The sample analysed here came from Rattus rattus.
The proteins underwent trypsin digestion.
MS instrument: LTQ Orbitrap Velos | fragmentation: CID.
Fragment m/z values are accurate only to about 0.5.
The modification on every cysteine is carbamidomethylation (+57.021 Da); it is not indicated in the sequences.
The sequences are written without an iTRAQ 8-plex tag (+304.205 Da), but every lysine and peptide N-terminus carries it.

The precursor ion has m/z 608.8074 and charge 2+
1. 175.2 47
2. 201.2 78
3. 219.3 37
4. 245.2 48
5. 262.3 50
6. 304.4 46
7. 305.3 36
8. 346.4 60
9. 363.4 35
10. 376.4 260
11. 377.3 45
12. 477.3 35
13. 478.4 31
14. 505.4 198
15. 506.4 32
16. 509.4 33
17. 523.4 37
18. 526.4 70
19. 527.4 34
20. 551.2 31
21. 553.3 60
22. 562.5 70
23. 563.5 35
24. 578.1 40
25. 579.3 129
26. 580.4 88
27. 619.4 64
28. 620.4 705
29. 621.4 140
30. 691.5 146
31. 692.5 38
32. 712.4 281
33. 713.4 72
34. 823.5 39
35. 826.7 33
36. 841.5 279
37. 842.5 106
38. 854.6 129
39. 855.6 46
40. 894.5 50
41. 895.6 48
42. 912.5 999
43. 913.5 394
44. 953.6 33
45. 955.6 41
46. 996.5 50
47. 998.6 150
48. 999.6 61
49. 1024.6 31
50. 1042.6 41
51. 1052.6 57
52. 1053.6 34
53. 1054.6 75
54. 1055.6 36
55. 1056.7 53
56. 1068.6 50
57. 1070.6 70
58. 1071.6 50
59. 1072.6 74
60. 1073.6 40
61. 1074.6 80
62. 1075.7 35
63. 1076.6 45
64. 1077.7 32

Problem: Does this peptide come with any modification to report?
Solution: Nope.

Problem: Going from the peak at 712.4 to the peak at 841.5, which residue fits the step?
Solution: Difference 129.1, in line with glutamate (E) (residue mass 129.0).

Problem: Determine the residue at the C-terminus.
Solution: R, arginine.

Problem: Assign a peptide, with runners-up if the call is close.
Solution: AEDAYTSR
ID confidence: very strong

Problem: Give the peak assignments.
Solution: [(175.2, "y1"), (245.2, "y2-NH3"), (262.3, "y2"), (363.4, "y3"), (376.4, "b1"), (377.3, "b1 isotope"), (477.3, "a2"), (505.4, "b2"), (506.4, "b2 isotope"), (509.4, "y4-NH3"), (526.4, "y4"), (579.3, "y5-H2O"), (620.4, "b3"), (621.4, "b3 isotope"), (691.5, "b4"), (692.5, "b4 isotope"), (712.4, "y6"), (713.4, "y6 isotope"), (823.5, "y7-H2O"), (841.5, "y7"), (842.5, "y7 isotope"), (854.6, "b5"), (855.6, "b5 isotope"), (955.6, "b6"), (1024.6, "b7-H2O"), (1042.6, "b7")]

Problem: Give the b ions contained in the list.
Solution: b1, b2, b3, b4, b5, b6 and b7.

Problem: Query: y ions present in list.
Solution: y1, y2, y3, y4, y6 and y7.

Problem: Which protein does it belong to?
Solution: Clustered mitochondria protein homolog (Cluh, A0A0U1RRV5, Rattus norvegicus), residues 374 to 381 (other genes whose proteins hold it: 1).